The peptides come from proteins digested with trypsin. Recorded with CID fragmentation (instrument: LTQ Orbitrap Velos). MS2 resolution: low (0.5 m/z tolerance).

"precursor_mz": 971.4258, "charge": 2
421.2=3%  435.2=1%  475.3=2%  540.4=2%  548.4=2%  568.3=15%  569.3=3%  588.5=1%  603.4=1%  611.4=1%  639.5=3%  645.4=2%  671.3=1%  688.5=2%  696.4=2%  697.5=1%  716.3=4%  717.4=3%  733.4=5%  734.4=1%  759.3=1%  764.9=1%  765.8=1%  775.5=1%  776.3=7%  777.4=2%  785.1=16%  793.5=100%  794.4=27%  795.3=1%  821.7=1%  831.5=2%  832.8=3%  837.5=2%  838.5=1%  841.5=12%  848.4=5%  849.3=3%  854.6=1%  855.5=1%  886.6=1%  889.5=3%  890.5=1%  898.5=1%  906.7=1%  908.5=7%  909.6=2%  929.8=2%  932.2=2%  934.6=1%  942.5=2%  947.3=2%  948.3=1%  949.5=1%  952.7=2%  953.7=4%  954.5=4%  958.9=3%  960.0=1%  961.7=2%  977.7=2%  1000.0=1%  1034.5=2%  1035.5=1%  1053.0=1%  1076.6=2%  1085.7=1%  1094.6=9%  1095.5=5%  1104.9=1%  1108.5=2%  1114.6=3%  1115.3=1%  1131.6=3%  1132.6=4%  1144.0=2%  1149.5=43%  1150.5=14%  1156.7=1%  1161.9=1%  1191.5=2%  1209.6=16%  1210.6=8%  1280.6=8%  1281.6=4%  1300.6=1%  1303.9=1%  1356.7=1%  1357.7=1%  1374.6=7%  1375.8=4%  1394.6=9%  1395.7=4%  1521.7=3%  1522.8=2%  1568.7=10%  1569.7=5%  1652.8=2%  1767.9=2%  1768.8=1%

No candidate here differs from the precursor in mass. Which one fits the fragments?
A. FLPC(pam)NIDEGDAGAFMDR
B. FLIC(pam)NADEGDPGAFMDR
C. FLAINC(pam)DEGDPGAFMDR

FLIC(pam)NADEGDPGAFMDR, candidate B.

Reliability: 0.99
Peak assignments:
y3: 421.2
y4: 568.3
y4 13C: 569.3
y5: 639.5
b6-NH3: 716.3
b6: 733.4
b6 13C: 734.4
y14++: 785.1
y7: 793.5
y7 13C: 794.4
b7-NH3: 831.5
y15++: 841.5
b7: 848.4
b7 13C: 849.3
y8: 908.5
y8 13C: 909.6
b9: 1034.5
b9 13C: 1035.5
y10-H2O: 1076.6
y10: 1094.6
y10 13C: 1095.5
b10-H2O: 1131.6
b10-NH3: 1132.6
b10: 1149.5
b10 13C: 1150.5
y11-H2O: 1191.5
y11: 1209.6
y11 13C: 1210.6
y12: 1280.6
y12 13C: 1281.6
b13: 1374.6
b13 13C: 1375.8
y13: 1394.6
y13 13C: 1395.7
b14: 1521.7
b14 13C: 1522.8
y14: 1568.7
y14 13C: 1569.7